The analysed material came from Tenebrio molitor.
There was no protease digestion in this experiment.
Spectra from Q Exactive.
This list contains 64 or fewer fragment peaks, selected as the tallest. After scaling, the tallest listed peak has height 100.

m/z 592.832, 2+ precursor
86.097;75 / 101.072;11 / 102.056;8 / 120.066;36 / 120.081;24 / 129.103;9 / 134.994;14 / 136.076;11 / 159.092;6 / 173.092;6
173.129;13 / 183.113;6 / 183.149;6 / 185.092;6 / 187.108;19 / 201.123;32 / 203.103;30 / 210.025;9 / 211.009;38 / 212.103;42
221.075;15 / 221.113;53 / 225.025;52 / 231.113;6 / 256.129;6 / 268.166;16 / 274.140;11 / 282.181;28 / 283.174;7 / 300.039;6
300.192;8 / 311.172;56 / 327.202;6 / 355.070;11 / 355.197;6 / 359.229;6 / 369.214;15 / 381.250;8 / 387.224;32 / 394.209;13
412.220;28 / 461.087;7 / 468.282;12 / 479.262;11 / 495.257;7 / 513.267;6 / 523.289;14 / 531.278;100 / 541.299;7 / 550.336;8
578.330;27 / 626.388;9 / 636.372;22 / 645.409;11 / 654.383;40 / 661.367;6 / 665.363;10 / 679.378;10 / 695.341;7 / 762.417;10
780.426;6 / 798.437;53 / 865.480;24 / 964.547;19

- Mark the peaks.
  * 86.097 = immonium L/I
* 102.056 = y1-H2O
* 120.066 = y1
* 173.129 = a2
* 183.113 = b2-H2O
* 185.092 = internal-SP
* 187.108 = internal-SV
* 201.123 = b2
* 203.103 = y2-H2O
* 212.103 = internal-PN
* 221.113 = y2
* 256.129 = internal-SVS-H2O
* 268.166 = internal-PGL
* 274.140 = internal-SVS
* 282.181 = b3-H2O
* 300.192 = b3
* 311.172 = internal-PNV
* 355.197 = internal-SPGL
* 359.229 = a4
* 369.214 = b4-H2O
* 387.224 = b4
* 412.220 = internal-PNVT
* 479.262 = internal-PGLPN
* 513.267 = y5-H2O
* 523.289 = b6-H2O
* 531.278 = y5
* 541.299 = b6
* 578.330 = internal-PGLPNV
* 626.388 = a7
* 636.372 = b7-H2O
* 654.383 = b7
* 780.426 = y8-H2O
* 798.437 = y8
* 865.480 = b9
* 964.547 = b10

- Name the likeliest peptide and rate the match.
  LSVSPGLPNVTT
Match confidence: 99%

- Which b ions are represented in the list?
  b2, b3, b4, b6, b7, b9 and b10.